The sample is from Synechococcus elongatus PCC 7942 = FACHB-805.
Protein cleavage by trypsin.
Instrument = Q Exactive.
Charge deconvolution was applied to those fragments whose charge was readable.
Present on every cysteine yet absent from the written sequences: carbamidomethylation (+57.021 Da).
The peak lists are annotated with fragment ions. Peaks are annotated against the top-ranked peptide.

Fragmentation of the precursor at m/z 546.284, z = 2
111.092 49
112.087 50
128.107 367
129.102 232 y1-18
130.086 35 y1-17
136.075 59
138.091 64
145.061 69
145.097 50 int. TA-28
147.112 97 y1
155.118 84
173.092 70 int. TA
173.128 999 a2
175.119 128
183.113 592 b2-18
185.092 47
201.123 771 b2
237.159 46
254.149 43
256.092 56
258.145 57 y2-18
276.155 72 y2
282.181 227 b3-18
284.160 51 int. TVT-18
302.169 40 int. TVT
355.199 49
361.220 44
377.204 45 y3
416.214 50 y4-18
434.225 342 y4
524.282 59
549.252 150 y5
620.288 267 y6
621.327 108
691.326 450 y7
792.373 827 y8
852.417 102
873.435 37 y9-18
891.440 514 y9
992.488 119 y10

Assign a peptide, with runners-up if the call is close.
VTVTAADGTEK
Match confidence: 99%

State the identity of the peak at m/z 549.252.
Peak m/z 549.252 -> y5: the last 5 residues (DGTEK), charge 1+.